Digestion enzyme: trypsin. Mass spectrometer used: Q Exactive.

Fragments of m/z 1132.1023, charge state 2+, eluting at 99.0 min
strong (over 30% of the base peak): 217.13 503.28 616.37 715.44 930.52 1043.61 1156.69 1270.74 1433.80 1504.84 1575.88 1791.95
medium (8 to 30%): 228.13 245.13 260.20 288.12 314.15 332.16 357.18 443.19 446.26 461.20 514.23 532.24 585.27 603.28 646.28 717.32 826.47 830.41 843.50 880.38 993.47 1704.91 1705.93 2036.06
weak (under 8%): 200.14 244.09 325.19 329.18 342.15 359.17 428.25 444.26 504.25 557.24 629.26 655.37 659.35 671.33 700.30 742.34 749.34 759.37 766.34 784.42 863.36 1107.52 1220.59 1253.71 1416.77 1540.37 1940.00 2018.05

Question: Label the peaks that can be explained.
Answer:
* 260.20 = y2+
* 446.26 = y4+
* 503.28 = y5+
* 616.37 = y6+
* 715.44 = y7+
* 843.50 = y8+
* 930.52 = y9+
* 1043.61 = y10+
* 1156.69 = y11+
* 1270.74 = y12+
* 1433.80 = y13+
* 1504.84 = y14+
* 1575.88 = y15+
* 1704.91 = y16+
* 1791.95 = y17+
* 2036.06 = y19+
* 228.13 = b2+
* 325.19 = b3+
* 759.37 = b7+
* 830.41 = b8+
* 993.47 = b9+
* 1107.52 = b10+
* 1220.59 = b11+
* 428.25 = y4-H2O+
* 826.47 = y8-NH3+
* 1253.71 = y12-NH3+
* 1416.77 = y13-NH3+
* 2018.05 = y19-H2O+
* 742.34 = b7-NH3+
* 200.14 = a2+
* 217.13 = internal PF-CO
* 244.09 = internal GGE
* 245.13 = internal PF
* 288.12 = internal SEA
* 314.15 = internal PFS-H2O
* 329.18 = internal LSQ
* 332.16 = internal PFS
* 357.18 = internal LGGE
* 359.17 = internal NPF
* 461.20 = internal PFSE
* 532.24 = internal PFSEA
* 603.28 = internal PFSEAA
* 1705.93 = y16+ M+1

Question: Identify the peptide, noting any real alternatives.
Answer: INPFSEAAYNILSQVLGGEIK
Chance of being right: 99%

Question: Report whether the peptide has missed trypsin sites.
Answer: None.

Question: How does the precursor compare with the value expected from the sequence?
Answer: Calculation gives m/z 1132.1021, hence an error of +0.2 ppm.

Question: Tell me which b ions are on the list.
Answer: b2, b3, b7, b8, b9, b10 and b11.